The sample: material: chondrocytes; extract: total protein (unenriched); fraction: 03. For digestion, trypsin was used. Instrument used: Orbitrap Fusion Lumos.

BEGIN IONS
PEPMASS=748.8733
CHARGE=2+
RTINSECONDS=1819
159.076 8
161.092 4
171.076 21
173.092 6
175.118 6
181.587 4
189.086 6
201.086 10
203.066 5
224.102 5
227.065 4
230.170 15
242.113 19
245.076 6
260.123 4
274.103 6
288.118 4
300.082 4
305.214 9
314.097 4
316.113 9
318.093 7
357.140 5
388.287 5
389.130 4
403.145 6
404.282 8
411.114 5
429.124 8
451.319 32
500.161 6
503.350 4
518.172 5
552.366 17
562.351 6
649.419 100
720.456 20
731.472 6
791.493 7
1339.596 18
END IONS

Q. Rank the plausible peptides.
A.
#1 TSAEDSDAAPTK[TMTpro]	99%

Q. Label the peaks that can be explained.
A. {"y1": 451.32, "y2": 552.37, "y3": 649.42, "y4": 720.46, "y5": 791.49, "b2": 189.09, "b3": 260.12, "b2-H2O": 171.08, "b3-H2O": 242.11, "a2": 161.09, "internal-SA": 159.08, "internal-AE-CO": 173.09, "internal-AE": 201.09, "internal-DS": 203.07, "internal-ED-H2O": 227.07, "internal-ED": 245.08, "internal-SDA": 274.10, "internal-SAE": 288.12, "internal-DSD-H2O": 300.08, "internal-AED": 316.11, "internal-DSD": 318.09, "internal-DSDA": 389.13, "internal-SAED": 403.15, "intact tag": 305.21}

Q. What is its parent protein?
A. Nucleolar GTP-binding protein 2 (Gnl2, Q99LH1), residues 642 to 653.

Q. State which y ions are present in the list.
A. y1, y2, y3, y4 and y5.

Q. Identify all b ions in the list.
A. b2 and b3.

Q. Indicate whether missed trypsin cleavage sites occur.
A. Missed sites: 0.